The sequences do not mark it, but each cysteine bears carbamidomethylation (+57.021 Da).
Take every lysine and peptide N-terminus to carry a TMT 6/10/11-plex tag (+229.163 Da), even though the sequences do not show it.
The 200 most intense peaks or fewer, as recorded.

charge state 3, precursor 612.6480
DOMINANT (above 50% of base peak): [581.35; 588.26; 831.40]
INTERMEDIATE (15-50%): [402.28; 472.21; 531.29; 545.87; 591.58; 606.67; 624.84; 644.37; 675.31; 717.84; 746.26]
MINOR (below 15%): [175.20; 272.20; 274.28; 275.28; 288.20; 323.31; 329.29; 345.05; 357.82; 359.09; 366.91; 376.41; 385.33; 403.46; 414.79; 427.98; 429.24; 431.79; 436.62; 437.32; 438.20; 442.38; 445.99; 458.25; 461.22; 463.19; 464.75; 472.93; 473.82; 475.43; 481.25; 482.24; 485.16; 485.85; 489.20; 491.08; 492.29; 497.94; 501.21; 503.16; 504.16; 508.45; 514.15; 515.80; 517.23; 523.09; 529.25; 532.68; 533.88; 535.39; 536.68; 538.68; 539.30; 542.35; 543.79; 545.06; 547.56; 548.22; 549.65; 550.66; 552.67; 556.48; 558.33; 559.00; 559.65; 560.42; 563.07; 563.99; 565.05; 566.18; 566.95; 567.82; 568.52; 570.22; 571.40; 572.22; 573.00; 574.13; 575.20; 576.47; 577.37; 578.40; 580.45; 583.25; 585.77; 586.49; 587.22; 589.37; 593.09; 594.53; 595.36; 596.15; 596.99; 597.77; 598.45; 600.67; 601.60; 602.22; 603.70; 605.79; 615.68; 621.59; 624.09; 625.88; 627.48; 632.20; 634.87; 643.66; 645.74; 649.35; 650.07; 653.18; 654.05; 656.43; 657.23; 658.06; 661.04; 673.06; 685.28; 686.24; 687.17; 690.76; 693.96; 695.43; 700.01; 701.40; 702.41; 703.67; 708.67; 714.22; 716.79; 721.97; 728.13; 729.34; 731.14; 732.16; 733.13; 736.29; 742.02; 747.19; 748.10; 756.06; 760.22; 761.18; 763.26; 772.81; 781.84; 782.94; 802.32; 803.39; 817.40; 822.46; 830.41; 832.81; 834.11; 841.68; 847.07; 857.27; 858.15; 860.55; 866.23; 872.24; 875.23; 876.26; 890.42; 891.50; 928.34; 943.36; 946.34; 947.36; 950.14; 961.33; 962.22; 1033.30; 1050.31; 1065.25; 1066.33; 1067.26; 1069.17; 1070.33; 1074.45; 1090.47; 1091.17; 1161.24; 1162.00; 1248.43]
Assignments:
* 175.20 = y1
* 274.28 = y2
* 531.29 = y4
* 746.26 = y7
* 875.23 = y8
* 517.23 = y10++
* 803.39 = b7
* 890.42 = b8
* 961.33 = b9
* 481.25 = b9++
* 1090.47 = b10
* 545.87 = b10++
* 781.84 = b15++
* 831.40 = b16++
* 472.21 = b9-H2O++
* 644.37 = b13-H2O++
* 772.81 = b15-H2O++
* 822.46 = b16-H2O++
* 402.28 = y3 or b2
* 581.35 = y12++ or b11++
* 588.26 = y5 or b4
* 624.84 = y13++ or b12++
* 675.31 = y6 or b5
* 717.84 = y15++ or b14++
* 606.67 = precursor-H2O+++
* 747.19 = y7 13C
* 876.26 = y8 13C
* 891.50 = b8 13C
* 962.22 = b9 13C
Candidate peptides:
#1 TASVSGASAEASGEQVR | 0.99
Theoretical neutral mass: 1834.9224 Da
Mass error: -0.1 ppm
Bonds covered: 7 of 16
Protein match: Centrosomal protein of 170 kDa protein B (Cep170b, Q80U49)
Residues: 369-385
Measured neutral mass: 1834.922 Da
Order taken from the database: T1-A7, A11-G13, E14-Q15

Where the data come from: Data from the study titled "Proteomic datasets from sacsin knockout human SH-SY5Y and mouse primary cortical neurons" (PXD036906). Sample organism: Mus musculus. Digest: trypsin. The technique used to fragment the peptides was CID. Fragment m/z values are accurate only to about 0.5.